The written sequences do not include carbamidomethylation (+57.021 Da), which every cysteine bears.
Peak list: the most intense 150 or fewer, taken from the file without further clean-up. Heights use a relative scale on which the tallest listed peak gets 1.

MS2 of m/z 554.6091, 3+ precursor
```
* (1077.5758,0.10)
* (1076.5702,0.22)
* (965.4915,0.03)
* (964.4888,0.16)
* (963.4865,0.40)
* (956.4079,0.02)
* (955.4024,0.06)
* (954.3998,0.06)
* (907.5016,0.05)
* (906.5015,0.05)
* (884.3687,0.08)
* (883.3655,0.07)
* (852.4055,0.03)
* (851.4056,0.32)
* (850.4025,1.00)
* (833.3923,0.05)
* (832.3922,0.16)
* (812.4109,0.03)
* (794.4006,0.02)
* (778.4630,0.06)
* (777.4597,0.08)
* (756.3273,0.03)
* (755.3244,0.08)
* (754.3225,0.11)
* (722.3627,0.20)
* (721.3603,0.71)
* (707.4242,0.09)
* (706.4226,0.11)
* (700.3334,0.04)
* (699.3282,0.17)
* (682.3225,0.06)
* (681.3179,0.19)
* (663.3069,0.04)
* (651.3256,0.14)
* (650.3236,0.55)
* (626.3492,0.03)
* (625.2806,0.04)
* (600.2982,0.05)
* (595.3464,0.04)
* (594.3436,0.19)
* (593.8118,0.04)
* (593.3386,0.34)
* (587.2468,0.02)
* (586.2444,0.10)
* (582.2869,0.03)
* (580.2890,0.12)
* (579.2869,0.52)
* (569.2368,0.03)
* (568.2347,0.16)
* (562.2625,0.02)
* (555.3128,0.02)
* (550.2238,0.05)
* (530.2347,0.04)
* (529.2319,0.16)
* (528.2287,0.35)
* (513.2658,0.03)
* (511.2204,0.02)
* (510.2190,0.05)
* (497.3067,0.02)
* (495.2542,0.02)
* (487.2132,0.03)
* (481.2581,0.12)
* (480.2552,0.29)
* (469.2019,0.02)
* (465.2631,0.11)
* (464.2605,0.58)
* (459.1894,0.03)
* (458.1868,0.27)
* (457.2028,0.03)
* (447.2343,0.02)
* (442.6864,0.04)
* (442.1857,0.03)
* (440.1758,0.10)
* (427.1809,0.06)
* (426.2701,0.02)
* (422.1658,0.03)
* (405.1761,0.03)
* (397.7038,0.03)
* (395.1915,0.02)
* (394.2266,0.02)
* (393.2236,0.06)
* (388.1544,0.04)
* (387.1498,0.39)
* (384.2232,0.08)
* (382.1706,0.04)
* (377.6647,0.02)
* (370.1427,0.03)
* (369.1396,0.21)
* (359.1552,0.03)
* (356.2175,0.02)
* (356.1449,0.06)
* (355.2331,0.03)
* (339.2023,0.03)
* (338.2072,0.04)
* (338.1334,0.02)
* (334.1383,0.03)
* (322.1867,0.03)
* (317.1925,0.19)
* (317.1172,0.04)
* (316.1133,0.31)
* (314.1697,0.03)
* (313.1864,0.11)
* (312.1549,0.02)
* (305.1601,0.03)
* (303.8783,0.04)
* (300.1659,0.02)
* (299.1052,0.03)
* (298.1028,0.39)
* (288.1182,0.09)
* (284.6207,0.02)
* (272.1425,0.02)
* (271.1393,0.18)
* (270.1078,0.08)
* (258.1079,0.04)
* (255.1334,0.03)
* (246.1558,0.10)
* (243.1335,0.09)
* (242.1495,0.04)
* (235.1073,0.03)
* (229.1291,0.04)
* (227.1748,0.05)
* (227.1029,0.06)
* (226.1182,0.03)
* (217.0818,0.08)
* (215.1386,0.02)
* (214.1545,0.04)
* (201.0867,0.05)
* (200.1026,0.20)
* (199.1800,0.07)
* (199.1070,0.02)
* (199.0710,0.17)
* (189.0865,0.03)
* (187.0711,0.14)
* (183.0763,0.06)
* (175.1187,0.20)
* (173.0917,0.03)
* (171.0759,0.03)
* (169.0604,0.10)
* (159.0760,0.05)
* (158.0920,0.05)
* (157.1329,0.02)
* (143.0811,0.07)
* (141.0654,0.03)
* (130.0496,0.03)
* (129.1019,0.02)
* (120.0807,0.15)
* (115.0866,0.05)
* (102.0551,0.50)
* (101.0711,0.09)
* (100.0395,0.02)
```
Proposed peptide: [+42.0106]-GSEAAQLLEAADFAAR - 0.99
Mass error: -0.1 ppm | Bonds covered: 15 of 15 | Source protein: Guanosine-3',5'-bis(diphosphate) 3'-pyrophosphohydrolase MESH1 (HDDC3, Q8N4P3) | Residues: 2-17 | Protein's organism: Homo sapiens | Residues whose order the peaks leave open: none
Peaks accounted for: 100.0395 (b1) | 101.0711 (imm. Q) | 102.0551 (imm. E) | 115.0866 (internal-AA-CO) | 120.0807 (imm. F) | 143.0811 (internal-AA) | 158.0920 (y1-NH3) | 159.0760 (a2) | 169.0604 (b2-H2O) | 173.0917 (internal-EA-CO) | 175.1187 (y1) | 183.0763 (internal-EA-H2O) | 187.0711 (b2) | 189.0865 (internal-SE-CO) | 199.0710 (internal-SE-H2O) | 199.1800 (internal-LL-CO) | 200.1026 (internal-AQ) | 201.0867 (internal-EA) | 214.1545 (internal-QL-CO) | 215.1386 (internal-LE-CO) | 217.0818 (internal-SE) | 227.1748 (internal-LL) | 229.1291 (y2-NH3) | 242.1495 (internal-QL) | 243.1335 (internal-LE) | 246.1558 (y2) | 258.1079 (internal-AAD) | 271.1393 (internal-AAQ) | 272.1425 (internal-AAQ 13C) | 288.1182 (a3) | 298.1028 (b3-H2O) | 299.1052 (b3-H2O 13C) | 300.1659 (y3-NH3) | 313.1864 (internal-AQL) | 314.1697 (internal-LEA) | 316.1133 (b3) | 317.1172 (b3 13C) | 317.1925 (y3) | 334.1383 (internal-ADF) | 338.2072 (internal-LLE-H2O) | 355.2331 (internal-QLL) | 356.2175 (internal-LLE) | 359.1552 (a4) | 369.1396 (b4-H2O) | 370.1427 (b4-H2O 13C) | 384.2232 (internal-AAQL) | 387.1498 (b4) | 388.1544 (b4 13C) | 405.1761 (internal-AADF) | 426.2701 (internal-AQLL) | 440.1758 (b5-H2O) | 447.2343 (y4-NH3) | 458.1868 (b5) | 459.1894 (b5 13C) | 464.2605 (y4) | 465.2631 (y4 13C) | 562.2625 (y5-NH3) | 568.2347 (b6-H2O) | 569.2368 (b6-H2O 13C) | 579.2869 (y5) | 580.2890 (y5 13C) | 586.2444 (b6) | 587.2468 (b6 13C) | 593.8118 (y11-H2O^2) | 650.3236 (y6) | 651.3256 (y6 13C) | 681.3179 (b7-H2O) | 682.3225 (b7-H2O 13C) | 699.3282 (b7) | 700.3334 (b7 13C) | 721.3603 (y7) | 722.3627 (y7 13C) | 794.4006 (b8-H2O) | 812.4109 (b8) | 832.3922 (y8-H2O) | 833.3923 (y8-H2O 13C) | 850.4025 (y8) | 851.4056 (y8 13C) | 852.4055 (y8 13C2) | 963.4865 (y9) | 964.4888 (y9 13C) | 965.4915 (y9 13C2) | 1076.5702 (y10) | 1077.5758 (y10 13C)

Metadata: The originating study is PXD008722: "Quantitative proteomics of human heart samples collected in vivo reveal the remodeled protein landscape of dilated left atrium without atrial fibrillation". Material from Homo sapiens was analysed. Proteolytic enzyme: trypsin. Fragmentation was carried out by HCD, with Q Exactive as the instrument.